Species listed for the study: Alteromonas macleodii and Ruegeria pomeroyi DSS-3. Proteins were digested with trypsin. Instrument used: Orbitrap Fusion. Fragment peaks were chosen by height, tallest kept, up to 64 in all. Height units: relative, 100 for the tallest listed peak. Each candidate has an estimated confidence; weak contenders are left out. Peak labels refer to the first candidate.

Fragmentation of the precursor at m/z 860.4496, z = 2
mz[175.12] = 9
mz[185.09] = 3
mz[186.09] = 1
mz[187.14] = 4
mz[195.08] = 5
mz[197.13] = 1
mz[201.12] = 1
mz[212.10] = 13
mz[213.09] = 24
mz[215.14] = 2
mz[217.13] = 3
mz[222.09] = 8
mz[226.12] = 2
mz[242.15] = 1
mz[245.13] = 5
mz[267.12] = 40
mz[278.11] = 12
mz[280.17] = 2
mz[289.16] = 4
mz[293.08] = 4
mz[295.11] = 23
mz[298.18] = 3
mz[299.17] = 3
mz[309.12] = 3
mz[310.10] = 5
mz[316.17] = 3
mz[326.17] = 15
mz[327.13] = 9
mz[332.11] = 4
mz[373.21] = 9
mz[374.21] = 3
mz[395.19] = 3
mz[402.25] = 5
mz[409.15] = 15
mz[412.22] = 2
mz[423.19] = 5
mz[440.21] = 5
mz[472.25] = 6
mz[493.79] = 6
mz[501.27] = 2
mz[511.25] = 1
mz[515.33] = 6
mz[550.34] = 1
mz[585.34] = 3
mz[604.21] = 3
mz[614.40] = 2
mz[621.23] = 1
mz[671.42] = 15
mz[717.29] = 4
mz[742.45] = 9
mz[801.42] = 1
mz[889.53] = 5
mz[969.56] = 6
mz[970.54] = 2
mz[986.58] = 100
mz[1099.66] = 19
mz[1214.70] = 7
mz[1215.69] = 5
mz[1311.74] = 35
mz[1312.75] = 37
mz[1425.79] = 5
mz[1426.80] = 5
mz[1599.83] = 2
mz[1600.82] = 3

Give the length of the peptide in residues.
Residues: 15.

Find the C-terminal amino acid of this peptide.
Arginine, written R.

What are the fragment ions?
mz,ion
175.12,y1
185.09,internal-PD-CO
212.10,internal-NP
213.09,internal-PD
217.13,internal-PF-CO
245.13,internal-PF
267.12,a2
278.11,internal-YN
289.16,y2
295.11,b2
316.17,internal-PFA
326.17,internal-PDL
327.13,internal-NPD
402.25,y3
409.15,b3
440.21,internal-NPDL
472.25,internal-PFAGV
493.79,y9(2+)
515.33,y4
550.34,y10(2+)
585.34,internal-PFAGVI
604.21,b5-NH3
614.40,y5
621.23,b5
671.42,y6
717.29,b6-NH3
742.45,y7
889.53,y8
969.56,y9-NH3
986.58,y9
1099.66,y10
1214.70,y11
1311.74,y12
1312.75,y12 isotope
1425.79,y13
1426.80,y13 isotope

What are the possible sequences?
MYNPDLPFAGVILNR
Conf.: 99%
Could also be: none found

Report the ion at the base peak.
Identity of m/z 986.58: y9 - the last 9 residues (PFAGVILNR), charge 1+.

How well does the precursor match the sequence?
Calculated m/z 860.4480 implies an error of +1.9 ppm.